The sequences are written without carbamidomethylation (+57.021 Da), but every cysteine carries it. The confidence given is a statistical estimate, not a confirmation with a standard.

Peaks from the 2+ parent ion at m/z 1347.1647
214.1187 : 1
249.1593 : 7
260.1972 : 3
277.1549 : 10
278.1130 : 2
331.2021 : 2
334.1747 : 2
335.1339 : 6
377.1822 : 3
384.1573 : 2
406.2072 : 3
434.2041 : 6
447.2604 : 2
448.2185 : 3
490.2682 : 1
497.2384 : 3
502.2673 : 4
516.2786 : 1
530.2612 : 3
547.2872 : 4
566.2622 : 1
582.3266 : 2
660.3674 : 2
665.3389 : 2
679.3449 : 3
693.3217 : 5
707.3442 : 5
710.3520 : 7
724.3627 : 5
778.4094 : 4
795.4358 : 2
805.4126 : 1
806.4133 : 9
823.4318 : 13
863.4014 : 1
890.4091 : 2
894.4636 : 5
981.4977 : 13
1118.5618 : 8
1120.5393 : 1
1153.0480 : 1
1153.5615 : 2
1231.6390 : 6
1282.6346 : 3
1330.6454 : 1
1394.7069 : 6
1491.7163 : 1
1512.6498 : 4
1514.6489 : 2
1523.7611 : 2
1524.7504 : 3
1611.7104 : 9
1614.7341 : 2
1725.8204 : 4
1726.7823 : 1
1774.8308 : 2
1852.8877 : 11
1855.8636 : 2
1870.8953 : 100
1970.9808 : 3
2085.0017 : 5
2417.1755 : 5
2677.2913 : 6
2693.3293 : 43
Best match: YLIGYNVPSYEYLHSSGNNYVLK - very high
PTMs: none; Elemental formula: C126H181N29O37; Monoisotopic mass: 2692.3173 Da; Error: -0.9 ppm; Intensity explained: 73%; Bonds covered: 11 of 22; Species: Nematostella vectensis; Precursor neutral mass: 2692.315 Da; Order taken from the database: Y1-L2, I3-G4, Y5-N6, P8-Y10, S16-V21, L22-K23
Peak annotations:
- internal NV, 214.1187
- a2, 249.1593
- y2, 260.1972
- b2, 277.1549
- internal YN, 278.1130
- internal IGY, 334.1747
- internal GYN, 335.1339
- internal YNV, 377.1822
- internal GYNV, 434.2041
- b4, 447.2604
- internal IGYN, 448.2185
- internal NYVL, 490.2682
- b6-17, 707.3442
- b6, 724.3627
- a7, 795.4358
- b7-17, 806.4133
- b7, 823.4318
- y8, 894.4636
- y9, 981.4977
- y10, 1118.5618
- b10-17, 1153.5615
- y11, 1231.6390
- y12, 1394.7069
- y13, 1523.7611
- y16-18, 1852.8877
- y16, 1870.8953
- y21, 2417.1755
- p, 2693.3293

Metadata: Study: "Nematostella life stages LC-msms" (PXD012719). Sample species: Nematostella vectensis. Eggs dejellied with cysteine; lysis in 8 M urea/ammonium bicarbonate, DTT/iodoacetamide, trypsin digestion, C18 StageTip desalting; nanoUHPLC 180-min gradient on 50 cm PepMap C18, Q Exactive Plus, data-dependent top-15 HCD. The proteins were cleaved with trypsin. Note that fragments of known charge are reported as if singly charged.